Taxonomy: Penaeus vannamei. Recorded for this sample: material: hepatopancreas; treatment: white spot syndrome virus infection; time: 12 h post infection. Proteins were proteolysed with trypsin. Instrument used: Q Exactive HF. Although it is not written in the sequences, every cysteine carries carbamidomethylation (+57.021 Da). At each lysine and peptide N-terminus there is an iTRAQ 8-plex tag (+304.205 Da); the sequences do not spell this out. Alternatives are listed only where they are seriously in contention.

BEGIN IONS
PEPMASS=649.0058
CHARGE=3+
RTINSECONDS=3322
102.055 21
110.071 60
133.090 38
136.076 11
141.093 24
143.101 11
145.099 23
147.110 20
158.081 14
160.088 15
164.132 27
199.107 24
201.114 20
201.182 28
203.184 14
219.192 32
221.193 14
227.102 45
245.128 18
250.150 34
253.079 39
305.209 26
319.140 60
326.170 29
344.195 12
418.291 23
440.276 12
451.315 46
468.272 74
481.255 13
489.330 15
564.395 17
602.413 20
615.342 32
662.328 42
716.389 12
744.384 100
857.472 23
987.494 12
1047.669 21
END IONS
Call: YFEITPEVPFVHY, 99%
Formula: C89[13C]7H133N18[15N]O24; Precursor mass error: -1.0 ppm; Explained intensity: 46%; Cleavages seen: 7 of 12; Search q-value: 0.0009; Protein match: Coronin (C7M84_011876, A0A423T0V7); Organism: Penaeus vannamei; Termini: one end was not made by the enzyme
Peaks accounted for:
- y_2, 319.140
- y_5, 662.328
- y_8, 987.494
- b_1, 468.272
- b_2, 615.342
- b_3, 744.384
- b_4, 857.472
- a_1, 440.276
- a_3, 716.389
- internal-PEV, 326.170
- internal-VPF, 344.195
- internal-PFVH, 481.255
- imm E, 102.055
- imm H, 110.071
- imm Y, 136.076